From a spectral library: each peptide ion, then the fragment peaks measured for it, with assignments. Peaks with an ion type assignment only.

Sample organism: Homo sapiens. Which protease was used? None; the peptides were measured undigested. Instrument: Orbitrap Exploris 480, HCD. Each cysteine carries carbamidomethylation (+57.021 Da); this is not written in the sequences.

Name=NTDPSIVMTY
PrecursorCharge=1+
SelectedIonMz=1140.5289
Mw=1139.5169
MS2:
136.0758[6] "Imm-Y"
216.0982[79] "b2"
280.1656[71] "internal PSI-H2O"
282.1093[37] "internal DPS-H2O"
283.1302[14] "y2"
298.1769[100] "internal PSI"
300.1195[21] "internal DPS"
300.1910[6] "internal SIV"
331.1253[56] "b3"
332.1649[5] "internal VMT"
396.1612[5] "y3-H2O"
397.2458[86] "internal PSIV"
413.2063[14] "internal DPSI"
414.1718[6] "y3"
428.1834[18] "b4"
487.2144[4] "a5"
495.2303[12] "y4-H2O"
497.1982[36] "b5-H2O"
498.1797[8] "b5-NH3"
513.2341[5] "y4"
515.2080[26] "b5"
528.2849[20] "internal PSIVM"
600.2993[13] "a6"
610.2835[82] "b6-H2O"
626.3162[6] "y5"
628.2936[54] "b6"
709.3527[26] "b7-H2O"
710.3350[26] "b7-NH3"
727.3632[78] "b7"
792.3846[8] "y7-H2O"
810.3997[16] "y7"
840.3972[8] "b8-H2O"
841.3859[14] "b8-NH3"
858.4062[15] "b8"
END
Confidence: very high

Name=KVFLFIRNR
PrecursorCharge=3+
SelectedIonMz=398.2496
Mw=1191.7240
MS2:
112.0873[5] "Imm-R-NH3"
120.0809[20] "Imm-F"
175.1194[9] "y1"
210.1610[2] "b2-H2O"
211.1438[3] "b2-NH3"
219.1492[7] "internal VF-CO"
233.1652[9] "internal FL-CO"
247.1440[7] "internal VF"
261.1593[5] "internal FL"
272.1368[1] "y2-NH3"
289.1637[2] "y2"
344.7002[2] "y5-NH3(2+)"
353.2106[5] "y5(2+)"
360.2298[2] "internal VFL"
392.5727[6] "parent-NH3(3+)"
408.2274[1] "internal FLF"
409.7539[12] "y6(2+)"
428.2366[4] "y3-NH3"
474.7774[6] "y7-NH3(2+)"
483.2888[100] "y7(2+)"
524.3112[4] "y8-NH3(2+)"
532.8228[74] "y8(2+)"
541.3199[5] "y4-NH3"
688.3904[14] "y5-NH3"
705.4135[4] "y5"
801.4758[9] "y6-NH3"
818.4973[2] "y6"
948.5417[3] "y7-NH3"
END
Confidence: very high

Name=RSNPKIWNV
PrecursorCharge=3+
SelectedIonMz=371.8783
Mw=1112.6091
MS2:
118.0864[66] "y1"
159.0919[100] "Imm-W"
244.1407[34] "b2"
283.6566[19] "b5-NH3(2+)"
292.1701[24] "b5(2+)"
330.1894[13] "a3"
339.7064[48] "b6-H2O(2+)"
348.7108[33] "b6(2+)"
358.1832[96] "b3"
441.7556[11] "b7(2+)"
455.2382[11] "b4"
490.2593[12] "b8-NH3(2+)"
566.3038[10] "b5-NH3"
583.3302[48] "b5"
END
Confidence: very high

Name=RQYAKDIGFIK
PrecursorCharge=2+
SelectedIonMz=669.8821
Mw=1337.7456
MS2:
120.0808[5] "Imm-F"
129.1024[100] "y1-H2O"
130.0869[7] "y1-NH3"
147.1130[15] "y1"
242.1876[2] "y2-H2O"
260.1972[9] "y2"
315.1685[2] "internal AKD"
318.1838[3] "internal IGF"
381.6996[3] "b6(2+)"
407.2657[2] "y3"
438.2382[4] "b7(2+)"
448.2274[2] "b3"
464.2904[4] "y4"
519.2654[5] "b4"
531.2788[2] "b9-H2O(2+)"
540.2863[7] "b9(2+)"
577.3723[11] "y5"
582.8309[18] "y10-H2O(2+)"
596.8259[4] "b10(2+)"
647.3696[4] "b5"
660.8815[5] "parent-H2O(2+)"
661.3699[7] "parent-NH3(2+)"
762.3896[22] "b6"
875.4719[5] "b7"
932.4933[5] "b8"
1051.5679[8] "a9"
1079.5615[12] "b9"
1164.6428[6] "y10-H2O"
1192.6469[4] "b10"
END
Confidence: very high

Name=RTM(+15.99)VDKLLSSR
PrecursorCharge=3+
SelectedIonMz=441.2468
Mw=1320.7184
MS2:
112.0874[5] "Imm-R-NH3"
175.1192[13] "y1"
245.1264[6] "y2-NH3"
262.1537[6] "y2"
332.1595[5] "y3-NH3"
349.1835[51] "y3"
405.1904[12] "b3"
419.9158[18] "parent-CH4SO(3+)"
421.7328[8] "b7-H2O(2+)"
430.7387[8] "b7(2+)"
435.5761[6] "parent-NH3(3+)"
444.2552[5] "y4-H2O"
462.2681[100] "y4"
476.2657[10] "a4"
504.2638[9] "b4"
555.2900[26] "b5-CH4SO"
575.3517[58] "y5"
619.2870[25] "b5"
703.4475[6] "y6"
747.3849[14] "b6"
END
Confidence: very high